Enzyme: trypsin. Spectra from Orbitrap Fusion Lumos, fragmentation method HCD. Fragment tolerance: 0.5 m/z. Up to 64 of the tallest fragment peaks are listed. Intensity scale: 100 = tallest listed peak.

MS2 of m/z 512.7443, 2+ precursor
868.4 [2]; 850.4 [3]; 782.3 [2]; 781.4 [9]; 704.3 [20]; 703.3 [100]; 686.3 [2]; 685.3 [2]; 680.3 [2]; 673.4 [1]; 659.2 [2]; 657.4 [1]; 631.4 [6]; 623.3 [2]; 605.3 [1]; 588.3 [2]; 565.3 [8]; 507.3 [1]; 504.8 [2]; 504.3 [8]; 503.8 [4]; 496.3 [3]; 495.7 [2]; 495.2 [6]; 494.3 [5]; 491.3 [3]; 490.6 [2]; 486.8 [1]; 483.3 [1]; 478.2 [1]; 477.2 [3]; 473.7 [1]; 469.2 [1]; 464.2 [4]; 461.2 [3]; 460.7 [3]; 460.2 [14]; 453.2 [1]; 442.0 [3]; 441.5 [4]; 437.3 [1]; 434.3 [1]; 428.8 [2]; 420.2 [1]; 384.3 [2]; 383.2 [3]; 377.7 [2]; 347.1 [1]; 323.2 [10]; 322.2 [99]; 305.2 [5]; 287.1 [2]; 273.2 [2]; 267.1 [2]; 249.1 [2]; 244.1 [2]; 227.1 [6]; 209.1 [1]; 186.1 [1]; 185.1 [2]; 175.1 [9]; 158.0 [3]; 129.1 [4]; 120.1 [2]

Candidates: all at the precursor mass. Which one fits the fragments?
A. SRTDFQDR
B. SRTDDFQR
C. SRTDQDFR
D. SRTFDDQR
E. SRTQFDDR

C (SRTDQDFR).

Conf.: near certain, 99%
Peak identities:
y1 +R	175.1
y2 +F	322.2
y4 +QD	565.3
y5 +D	680.3
y6 +T	781.4
b2 +SR	244.1
b4 +TD	460.2
b5 +Q	588.3
b6 +D	703.3
b7 +F	850.4
y1-NH3	158.0
y2-NH3	305.2
b2-NH3	227.1
b6-NH3	686.3
p-H2O 2+	503.8
imm. F	120.1
b6 isotope	704.3
y6 isotope	782.3